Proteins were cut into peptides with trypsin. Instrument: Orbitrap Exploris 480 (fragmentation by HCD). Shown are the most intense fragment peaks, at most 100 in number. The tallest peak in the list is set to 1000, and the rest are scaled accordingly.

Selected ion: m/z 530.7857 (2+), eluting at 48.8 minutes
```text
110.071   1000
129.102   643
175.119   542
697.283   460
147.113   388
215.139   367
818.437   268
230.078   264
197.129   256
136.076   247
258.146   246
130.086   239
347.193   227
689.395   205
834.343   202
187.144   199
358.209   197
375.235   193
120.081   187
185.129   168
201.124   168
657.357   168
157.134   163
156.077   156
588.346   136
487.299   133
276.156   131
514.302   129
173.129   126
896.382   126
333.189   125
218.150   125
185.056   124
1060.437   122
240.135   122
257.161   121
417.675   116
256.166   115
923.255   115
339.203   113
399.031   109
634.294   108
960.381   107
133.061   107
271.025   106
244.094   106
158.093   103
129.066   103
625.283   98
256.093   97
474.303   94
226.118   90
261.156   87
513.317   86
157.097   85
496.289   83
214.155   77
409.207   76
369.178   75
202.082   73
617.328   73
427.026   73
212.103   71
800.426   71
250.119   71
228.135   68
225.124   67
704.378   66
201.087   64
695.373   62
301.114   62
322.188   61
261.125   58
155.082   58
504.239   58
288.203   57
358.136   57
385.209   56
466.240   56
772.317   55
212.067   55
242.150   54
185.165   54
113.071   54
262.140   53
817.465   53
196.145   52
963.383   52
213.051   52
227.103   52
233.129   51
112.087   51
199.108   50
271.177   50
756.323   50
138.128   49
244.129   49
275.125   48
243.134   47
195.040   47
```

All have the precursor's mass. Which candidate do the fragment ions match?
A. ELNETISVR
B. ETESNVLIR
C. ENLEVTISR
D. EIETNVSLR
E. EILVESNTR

D, EIETNVSLR.

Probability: 0.99
Peaks accounted for:
175.119: y1
288.203: y2
375.235: y3
474.303: y4
588.346: y5
689.395: y6
818.437: y7
243.134: b2
158.093: y1-17
271.177: y2-17
358.209: y3-17
800.426: y7-18
225.124: b2-18
215.139: a2
112.087: imm. R-17